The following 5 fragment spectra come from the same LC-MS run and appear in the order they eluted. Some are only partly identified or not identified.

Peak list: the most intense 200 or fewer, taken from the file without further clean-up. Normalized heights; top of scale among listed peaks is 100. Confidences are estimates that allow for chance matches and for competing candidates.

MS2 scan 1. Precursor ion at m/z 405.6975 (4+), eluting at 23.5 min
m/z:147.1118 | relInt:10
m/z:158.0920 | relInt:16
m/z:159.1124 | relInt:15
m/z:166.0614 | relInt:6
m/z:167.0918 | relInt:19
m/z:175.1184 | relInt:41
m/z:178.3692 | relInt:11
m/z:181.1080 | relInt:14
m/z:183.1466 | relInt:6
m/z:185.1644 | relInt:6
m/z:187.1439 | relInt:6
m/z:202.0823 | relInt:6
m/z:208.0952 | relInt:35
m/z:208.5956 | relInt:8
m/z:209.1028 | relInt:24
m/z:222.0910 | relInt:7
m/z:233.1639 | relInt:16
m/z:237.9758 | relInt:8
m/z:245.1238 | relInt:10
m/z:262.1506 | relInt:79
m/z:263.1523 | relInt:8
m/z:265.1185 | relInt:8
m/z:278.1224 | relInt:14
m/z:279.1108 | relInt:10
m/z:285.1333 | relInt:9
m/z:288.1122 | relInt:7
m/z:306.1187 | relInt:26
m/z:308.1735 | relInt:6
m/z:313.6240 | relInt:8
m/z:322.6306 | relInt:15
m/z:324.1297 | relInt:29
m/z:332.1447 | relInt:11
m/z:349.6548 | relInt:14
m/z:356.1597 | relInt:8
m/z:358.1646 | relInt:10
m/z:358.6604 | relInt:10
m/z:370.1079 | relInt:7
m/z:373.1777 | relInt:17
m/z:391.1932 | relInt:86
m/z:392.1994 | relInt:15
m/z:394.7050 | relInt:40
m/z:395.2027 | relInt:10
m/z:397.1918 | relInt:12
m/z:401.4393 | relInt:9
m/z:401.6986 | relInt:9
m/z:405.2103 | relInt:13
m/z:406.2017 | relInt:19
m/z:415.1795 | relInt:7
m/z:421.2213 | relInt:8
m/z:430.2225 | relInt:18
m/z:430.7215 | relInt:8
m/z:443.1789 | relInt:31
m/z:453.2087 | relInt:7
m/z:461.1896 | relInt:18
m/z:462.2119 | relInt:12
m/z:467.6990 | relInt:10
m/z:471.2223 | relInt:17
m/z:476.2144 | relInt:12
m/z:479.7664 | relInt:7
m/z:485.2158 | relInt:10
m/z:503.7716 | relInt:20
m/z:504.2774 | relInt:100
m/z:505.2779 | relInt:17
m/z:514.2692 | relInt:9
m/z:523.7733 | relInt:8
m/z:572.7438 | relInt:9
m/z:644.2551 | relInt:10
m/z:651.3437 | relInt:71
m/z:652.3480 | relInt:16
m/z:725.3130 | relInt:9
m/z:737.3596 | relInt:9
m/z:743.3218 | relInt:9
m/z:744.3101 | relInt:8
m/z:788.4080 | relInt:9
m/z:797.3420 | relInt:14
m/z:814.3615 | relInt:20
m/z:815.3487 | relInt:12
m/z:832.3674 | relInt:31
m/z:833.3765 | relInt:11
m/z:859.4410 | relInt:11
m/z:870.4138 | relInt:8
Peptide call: EH(+57.02)HNSVAHFLESR 35%; else (+57.02)-EHHNSVAHFLESR 35%; else E(+57.02)HHNSVAHFLESR 5%
The fragments leave the site open.
Peak assignments, assuming the first:
175.1184: y1
262.1506: y2
391.1932: y3
504.2774: y4
651.3437: y5
788.4080: y6
394.7050: y6++
859.4410: y7
430.2225: y7++
324.1297: b2
461.1896: b3
832.3674: b7
485.2158: b8++
158.0920: y1-NH3
245.1238: y2-NH3
373.1777: y3-H2O
421.2213: y7-H2O++
514.2692: y9-H2O++
737.3596: y12-NH3++
306.1187: b2-H2O
443.1789: b3-H2O
222.0910: b3-H2O++
279.1108: b4-H2O++
644.2551: b5-H2O
322.6306: b5-H2O++
743.3218: b6-H2O
744.3101: b6-NH3
814.3615: b7-H2O
815.3487: b7-NH3
476.2144: b8-H2O++
401.4393: parent-NH3++++
181.1080: AH-CO internal
202.0823: NS internal
209.1028: AH internal
285.1333: HF internal
308.1735: VAH internal
332.1447: H(+57.02)H internal
395.2027: SVAH internal
263.1523: y2 isotope
392.1994: y3 isotope
430.7215: y7++ isotope
505.2779: y4 isotope
652.3480: y5 isotope
833.3765: b7 isotope

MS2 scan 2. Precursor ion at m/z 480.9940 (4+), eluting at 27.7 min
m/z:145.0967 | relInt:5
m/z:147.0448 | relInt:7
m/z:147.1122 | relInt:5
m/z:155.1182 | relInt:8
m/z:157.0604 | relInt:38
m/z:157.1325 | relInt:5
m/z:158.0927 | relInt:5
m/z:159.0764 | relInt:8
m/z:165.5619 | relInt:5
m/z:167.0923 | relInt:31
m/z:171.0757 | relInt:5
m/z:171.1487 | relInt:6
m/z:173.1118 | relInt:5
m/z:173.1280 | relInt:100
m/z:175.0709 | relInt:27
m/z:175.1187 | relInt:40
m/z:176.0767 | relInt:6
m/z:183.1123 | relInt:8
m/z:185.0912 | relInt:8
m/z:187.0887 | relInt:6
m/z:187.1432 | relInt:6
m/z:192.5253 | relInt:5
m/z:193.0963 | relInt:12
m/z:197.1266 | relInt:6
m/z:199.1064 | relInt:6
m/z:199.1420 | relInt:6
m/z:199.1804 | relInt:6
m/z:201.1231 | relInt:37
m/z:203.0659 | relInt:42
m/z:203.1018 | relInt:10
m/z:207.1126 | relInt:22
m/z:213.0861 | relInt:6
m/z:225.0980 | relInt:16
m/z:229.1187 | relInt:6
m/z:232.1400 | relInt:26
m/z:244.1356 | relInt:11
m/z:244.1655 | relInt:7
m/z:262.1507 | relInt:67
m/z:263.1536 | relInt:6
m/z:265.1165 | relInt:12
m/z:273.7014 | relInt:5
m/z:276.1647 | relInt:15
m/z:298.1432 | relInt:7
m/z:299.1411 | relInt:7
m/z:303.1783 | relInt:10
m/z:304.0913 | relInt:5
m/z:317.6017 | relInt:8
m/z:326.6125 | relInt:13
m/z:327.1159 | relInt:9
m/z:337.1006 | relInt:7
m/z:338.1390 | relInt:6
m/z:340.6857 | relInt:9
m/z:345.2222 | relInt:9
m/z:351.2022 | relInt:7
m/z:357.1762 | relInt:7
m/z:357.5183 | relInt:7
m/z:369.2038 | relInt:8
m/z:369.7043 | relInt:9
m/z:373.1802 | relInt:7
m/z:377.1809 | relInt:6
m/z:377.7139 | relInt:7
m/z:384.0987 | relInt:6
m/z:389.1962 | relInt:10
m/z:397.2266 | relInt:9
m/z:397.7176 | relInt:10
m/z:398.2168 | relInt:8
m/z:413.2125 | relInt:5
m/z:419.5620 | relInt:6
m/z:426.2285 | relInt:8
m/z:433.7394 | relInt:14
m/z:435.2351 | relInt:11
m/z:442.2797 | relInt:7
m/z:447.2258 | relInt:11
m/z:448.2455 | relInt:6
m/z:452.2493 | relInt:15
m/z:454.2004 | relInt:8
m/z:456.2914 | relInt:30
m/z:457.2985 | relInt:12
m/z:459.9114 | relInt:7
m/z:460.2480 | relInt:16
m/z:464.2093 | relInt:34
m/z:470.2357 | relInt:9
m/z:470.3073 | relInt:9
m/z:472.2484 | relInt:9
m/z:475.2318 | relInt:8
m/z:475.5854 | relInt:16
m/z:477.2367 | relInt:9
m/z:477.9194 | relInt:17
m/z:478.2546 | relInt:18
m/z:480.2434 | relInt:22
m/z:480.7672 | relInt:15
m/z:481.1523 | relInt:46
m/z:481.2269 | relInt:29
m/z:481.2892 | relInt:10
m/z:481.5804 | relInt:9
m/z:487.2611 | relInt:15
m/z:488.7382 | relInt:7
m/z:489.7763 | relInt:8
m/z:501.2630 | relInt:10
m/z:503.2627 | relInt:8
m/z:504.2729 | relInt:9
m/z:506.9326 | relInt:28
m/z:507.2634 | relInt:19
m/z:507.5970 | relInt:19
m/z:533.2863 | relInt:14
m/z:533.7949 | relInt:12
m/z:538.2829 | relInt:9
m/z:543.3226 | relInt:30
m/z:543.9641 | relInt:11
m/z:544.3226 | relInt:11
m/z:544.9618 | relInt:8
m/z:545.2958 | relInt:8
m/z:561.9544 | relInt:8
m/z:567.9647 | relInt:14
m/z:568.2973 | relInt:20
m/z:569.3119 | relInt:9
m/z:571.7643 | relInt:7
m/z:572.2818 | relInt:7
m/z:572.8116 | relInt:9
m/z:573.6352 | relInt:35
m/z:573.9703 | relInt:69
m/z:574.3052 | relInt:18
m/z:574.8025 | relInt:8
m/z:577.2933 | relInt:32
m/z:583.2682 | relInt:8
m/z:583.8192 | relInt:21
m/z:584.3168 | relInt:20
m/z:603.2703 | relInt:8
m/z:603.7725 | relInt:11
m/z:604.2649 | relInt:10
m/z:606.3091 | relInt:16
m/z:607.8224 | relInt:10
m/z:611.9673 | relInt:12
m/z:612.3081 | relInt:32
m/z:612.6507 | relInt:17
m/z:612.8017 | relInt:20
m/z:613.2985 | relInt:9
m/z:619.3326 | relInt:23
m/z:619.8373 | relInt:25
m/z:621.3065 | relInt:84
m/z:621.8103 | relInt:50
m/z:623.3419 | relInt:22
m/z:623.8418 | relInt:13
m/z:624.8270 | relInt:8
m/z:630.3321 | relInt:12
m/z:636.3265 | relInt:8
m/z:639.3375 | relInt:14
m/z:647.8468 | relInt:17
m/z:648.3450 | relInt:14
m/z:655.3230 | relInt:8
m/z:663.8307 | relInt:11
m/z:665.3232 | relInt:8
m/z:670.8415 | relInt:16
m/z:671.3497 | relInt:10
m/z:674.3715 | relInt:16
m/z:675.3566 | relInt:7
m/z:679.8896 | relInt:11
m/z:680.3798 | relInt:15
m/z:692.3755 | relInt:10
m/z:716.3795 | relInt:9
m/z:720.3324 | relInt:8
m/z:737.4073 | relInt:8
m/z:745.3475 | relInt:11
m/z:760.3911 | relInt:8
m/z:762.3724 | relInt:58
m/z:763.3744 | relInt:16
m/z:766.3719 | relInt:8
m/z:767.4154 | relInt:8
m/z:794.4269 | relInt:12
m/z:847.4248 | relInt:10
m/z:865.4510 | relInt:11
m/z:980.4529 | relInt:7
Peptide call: SDSLSHQTSLAGH(+57.02)SPLAR 70%
Peak assignments:
175.1187: y1
456.2914: y4
543.3226: y5
737.4073: y6
369.2038: y6++
794.4269: y7
397.7176: y7++
865.4510: y8
489.7763: y9++
533.2863: y10++
583.8192: y11++
647.8468: y12++
716.3795: y13++
477.9194: y13+++
506.9326: y14+++
573.6352: y16+++
611.9673: y17+++
203.0659: b2
158.0927: y1-NH3
389.1962: y7-NH3++
639.3375: y12-NH3++
175.0709: a2
454.2004: SHQT internal
398.2168: y7++ isotope
457.2985: y4 isotope
478.2546: y13+++ isotope
507.2634: y14+++ isotope
507.5970: y14+++ 2nd isotope
544.3226: y5 isotope
573.9703: y16+++ isotope
574.3052: y16+++ 2nd isotope
584.3168: y11++ isotope
648.3450: y12++ isotope

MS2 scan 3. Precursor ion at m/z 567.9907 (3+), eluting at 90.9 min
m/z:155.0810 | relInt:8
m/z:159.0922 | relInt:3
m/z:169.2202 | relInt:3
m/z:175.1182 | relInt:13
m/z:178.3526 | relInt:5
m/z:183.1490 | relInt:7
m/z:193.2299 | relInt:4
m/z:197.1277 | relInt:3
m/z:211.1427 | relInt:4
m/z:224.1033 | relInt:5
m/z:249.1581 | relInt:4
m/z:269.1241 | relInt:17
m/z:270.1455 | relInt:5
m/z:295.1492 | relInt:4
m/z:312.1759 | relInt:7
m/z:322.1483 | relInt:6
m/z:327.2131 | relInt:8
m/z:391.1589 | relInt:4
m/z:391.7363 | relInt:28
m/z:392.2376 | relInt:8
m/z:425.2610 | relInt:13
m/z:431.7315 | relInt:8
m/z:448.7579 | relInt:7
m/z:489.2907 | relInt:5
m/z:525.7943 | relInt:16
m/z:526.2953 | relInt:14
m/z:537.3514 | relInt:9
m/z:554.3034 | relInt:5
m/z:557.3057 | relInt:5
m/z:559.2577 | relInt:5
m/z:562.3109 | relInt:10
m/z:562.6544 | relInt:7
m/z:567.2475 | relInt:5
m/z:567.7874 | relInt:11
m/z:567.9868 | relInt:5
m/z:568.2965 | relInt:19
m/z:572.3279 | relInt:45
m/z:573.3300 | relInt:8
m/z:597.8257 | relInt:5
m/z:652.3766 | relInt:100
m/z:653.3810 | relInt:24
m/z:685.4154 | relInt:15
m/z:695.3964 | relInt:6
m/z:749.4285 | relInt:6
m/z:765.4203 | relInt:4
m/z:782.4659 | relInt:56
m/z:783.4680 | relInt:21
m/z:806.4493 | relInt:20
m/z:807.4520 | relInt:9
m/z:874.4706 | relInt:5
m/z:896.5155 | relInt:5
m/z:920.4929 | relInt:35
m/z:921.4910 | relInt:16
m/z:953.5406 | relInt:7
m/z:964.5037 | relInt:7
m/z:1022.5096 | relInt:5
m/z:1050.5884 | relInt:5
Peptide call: (+57.02)-RLPLDPGNPLFLHR 70%
Peak assignments:
175.1182: y1
312.1759: y2
425.2610: y3
572.3279: y4
685.4154: y5
782.4659: y6
391.7363: y6++
896.5155: y7
448.7579: y7++
1050.5884: y9
525.7943: y9++
327.2131: b2
537.3514: b4
652.3766: b5
749.4285: b6
806.4493: b7
920.4929: b8
295.1492: y2-NH3
557.3057: b10-NH3++
562.3109: parent-NH3+++
567.9868: parent+++
155.0810: PG internal
183.1490: LP-CO internal
211.1427: LP internal
269.1241: PGN internal
392.2376: y6++ isotope
526.2953: y9++ isotope
573.3300: y4 isotope
653.3810: b5 isotope
783.4680: y6 isotope
807.4520: b7 isotope
921.4910: b8 isotope

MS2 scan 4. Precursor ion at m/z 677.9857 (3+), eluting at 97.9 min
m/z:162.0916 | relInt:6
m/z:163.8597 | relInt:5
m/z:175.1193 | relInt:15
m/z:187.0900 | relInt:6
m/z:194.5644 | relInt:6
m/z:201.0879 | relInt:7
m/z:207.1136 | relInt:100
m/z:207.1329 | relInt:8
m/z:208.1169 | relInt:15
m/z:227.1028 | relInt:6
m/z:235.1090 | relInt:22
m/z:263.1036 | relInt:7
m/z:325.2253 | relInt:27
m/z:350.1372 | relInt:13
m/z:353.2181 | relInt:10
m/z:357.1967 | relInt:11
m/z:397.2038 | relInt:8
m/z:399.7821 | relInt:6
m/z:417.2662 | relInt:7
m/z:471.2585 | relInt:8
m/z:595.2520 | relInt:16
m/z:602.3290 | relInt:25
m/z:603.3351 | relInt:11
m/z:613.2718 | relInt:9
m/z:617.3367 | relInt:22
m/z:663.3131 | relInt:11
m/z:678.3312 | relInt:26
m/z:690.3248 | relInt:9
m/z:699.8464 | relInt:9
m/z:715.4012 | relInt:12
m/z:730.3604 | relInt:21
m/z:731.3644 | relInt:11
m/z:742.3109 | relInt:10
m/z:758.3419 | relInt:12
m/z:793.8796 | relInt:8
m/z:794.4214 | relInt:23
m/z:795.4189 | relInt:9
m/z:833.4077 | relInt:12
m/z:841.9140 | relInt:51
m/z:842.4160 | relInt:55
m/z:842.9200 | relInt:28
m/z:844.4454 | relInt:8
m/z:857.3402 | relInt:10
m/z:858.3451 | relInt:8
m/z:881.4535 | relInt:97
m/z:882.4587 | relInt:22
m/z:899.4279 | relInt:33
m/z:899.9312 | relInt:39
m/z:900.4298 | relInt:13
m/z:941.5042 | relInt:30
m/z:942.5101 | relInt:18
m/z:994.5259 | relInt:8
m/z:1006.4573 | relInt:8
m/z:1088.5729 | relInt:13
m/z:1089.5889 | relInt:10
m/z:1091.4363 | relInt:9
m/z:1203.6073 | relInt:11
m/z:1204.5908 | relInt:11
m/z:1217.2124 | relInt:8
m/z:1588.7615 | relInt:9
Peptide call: SFDPSTH(+57.02)DFPELGELQR 70%
Peak assignments:
175.1193: y1
602.3290: y5
715.4012: y6
844.4454: y7
941.5042: y8
471.2585: y8++
1088.5729: y9
1203.6073: y10
841.9140: y14++
899.4279: y15++
235.1090: b2
350.1372: b3
1091.4363: b9
833.4077: y14-NH3++
207.1136: a2
227.1028: PE internal
263.1036: FD internal
595.2520: PSTH(+57.02)D internal
208.1169: a2 isotope
603.3351: y5 isotope
842.4160: y14++ isotope
842.9200: y14++ 2nd isotope
899.9312: y15++ isotope
900.4298: y15++ 2nd isotope
942.5101: y8 isotope

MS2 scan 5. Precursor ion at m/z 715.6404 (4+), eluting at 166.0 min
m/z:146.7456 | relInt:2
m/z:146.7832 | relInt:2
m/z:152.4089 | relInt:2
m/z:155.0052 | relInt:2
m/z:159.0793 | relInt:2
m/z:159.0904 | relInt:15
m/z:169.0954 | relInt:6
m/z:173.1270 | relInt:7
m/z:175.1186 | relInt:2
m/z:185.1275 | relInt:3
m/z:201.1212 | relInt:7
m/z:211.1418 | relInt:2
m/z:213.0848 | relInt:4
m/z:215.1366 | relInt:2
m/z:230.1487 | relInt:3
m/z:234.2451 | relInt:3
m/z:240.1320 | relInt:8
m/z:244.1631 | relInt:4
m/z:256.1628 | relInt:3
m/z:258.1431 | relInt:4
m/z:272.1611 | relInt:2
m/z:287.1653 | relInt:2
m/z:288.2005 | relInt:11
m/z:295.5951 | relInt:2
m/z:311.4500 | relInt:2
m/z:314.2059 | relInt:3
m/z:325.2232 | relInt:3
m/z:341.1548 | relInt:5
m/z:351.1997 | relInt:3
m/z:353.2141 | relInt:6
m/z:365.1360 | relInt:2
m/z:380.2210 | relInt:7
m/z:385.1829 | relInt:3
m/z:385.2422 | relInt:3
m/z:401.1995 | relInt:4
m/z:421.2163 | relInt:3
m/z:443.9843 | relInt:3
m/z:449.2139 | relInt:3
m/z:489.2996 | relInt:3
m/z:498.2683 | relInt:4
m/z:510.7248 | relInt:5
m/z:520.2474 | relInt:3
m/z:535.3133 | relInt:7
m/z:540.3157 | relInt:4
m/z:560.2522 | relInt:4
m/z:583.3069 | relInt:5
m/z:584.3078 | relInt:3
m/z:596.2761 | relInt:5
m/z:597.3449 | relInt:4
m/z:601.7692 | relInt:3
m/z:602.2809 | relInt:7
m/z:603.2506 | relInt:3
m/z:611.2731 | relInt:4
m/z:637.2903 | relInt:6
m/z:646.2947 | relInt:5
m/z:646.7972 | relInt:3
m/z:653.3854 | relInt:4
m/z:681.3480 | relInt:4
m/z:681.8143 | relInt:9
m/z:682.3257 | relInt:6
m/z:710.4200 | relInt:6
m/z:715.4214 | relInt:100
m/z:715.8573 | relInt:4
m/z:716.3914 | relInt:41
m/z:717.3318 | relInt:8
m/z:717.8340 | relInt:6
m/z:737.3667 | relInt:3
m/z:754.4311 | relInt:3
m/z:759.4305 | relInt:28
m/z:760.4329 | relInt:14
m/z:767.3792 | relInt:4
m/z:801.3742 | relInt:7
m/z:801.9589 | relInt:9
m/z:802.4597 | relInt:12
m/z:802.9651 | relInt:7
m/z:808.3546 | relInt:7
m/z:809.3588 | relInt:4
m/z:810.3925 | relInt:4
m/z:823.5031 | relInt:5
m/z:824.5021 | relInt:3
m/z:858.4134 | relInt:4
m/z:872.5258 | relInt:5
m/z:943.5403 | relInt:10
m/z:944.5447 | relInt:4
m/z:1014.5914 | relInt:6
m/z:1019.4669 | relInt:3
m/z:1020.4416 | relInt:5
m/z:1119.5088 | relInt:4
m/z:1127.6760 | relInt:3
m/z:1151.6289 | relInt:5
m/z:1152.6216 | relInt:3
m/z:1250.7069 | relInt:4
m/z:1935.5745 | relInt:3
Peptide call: TD(-18.01)LHFPDPDVTAAAVSILAALPAFSLPK 60%; else T(-18.01)DLHFPDPDVTAAAVSILAALPAFSLPK 25%
The fragments leave the site open.
Peak assignments, assuming the first:
244.1631: y2
759.4305: y7
380.2210: y7++
872.5258: y8
943.5403: y9
1014.5914: y10
1127.6760: y11
449.2139: b4
596.2761: b5
808.3546: b7
1020.4416: b9
510.7248: b9++
1119.5088: b10
560.2522: b10++
646.2947: b12++
681.8143: b13++
717.3318: b14++
810.3925: b16++
601.7692: b11-H2O++
637.2903: b12-H2O++
801.3742: b16-H2O++
421.2163: a4
240.1320: AVS-H2O internal
256.1628: LAA internal
258.1431: AVS internal
272.1611: VTA internal
314.2059: SIL internal
353.2141: AALP internal
385.2422: SILA internal
646.7972: b12++ isotope
717.8340: b14++ isotope
760.4329: y7 isotope
809.3588: b7 isotope
944.5447: y9 isotope

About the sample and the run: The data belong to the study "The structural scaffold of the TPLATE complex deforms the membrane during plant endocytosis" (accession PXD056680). Origin (species): Arabidopsis thaliana. The study determines the structure and flexibility of the plant TPLATE endocytic complex by integrative structural approaches including crosslinking mass spectrometry. Protease: trypsin.